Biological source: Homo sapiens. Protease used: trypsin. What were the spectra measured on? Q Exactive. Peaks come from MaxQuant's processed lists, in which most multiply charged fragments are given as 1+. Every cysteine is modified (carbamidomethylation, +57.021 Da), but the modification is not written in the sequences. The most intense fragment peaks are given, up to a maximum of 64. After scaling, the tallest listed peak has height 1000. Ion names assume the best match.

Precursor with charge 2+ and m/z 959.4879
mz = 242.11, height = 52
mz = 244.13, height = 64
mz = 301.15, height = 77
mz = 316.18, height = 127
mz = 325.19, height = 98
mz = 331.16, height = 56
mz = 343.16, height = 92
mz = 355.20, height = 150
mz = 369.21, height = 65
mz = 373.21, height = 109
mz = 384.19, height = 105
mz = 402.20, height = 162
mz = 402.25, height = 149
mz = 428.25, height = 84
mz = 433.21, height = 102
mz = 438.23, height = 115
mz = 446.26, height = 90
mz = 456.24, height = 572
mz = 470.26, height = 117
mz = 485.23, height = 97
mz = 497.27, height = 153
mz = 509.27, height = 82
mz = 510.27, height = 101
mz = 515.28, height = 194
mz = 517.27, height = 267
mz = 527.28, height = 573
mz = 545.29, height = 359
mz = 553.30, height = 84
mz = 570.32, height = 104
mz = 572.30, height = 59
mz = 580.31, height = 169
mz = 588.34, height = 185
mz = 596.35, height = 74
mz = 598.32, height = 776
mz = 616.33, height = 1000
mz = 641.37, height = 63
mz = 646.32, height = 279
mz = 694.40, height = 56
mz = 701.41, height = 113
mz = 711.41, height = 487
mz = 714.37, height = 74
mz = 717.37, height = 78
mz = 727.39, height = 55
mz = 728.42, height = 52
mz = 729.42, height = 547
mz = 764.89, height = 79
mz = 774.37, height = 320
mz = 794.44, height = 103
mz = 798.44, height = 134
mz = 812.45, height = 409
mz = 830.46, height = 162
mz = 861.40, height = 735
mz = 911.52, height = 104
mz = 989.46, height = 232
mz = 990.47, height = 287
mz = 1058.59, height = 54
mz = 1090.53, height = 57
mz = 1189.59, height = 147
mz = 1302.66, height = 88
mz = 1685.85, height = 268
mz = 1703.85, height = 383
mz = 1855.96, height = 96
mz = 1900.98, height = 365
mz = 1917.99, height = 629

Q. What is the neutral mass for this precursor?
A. Subtract 1.00728 from the m/z and multiply the result by 2: 1916.961 Da.

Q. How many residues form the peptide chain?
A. It has 18 residues.

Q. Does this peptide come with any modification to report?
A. Modifications to report: none.

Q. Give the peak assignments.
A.
- 244.13: int TAA
- 301.15: int GTAA
- 316.18: b3
- 343.16: int DNL
- 355.20: b4-H2O
- 373.21: b4
- 402.25: y3
- 456.24: b5-H2O
- 517.27: y4
- 527.28: b6-H2O
- 545.29: b6
- 588.34: a7
- 598.32: b7-H2O
- 616.33: b7
- 646.32: y5
- 701.41: a8
- 711.41: b8-H2O
- 714.37: y13-NH3 2+
- 729.42: b8
- 764.89: y14-NH3 2+
- 774.37: y6
- 812.45: b9-H2O
- 830.46: b9
- 861.40: y7
- 911.52: b10-H2O
- 989.46: y8
- 990.47: y8 iso1
- 1189.59: y10
- 1302.66: y11
- 1685.85: y16-H2O
- 1703.85: y16
- 1917.99: prec

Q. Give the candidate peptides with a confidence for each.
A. TLTGTAALTVQSQEDNLR (99%)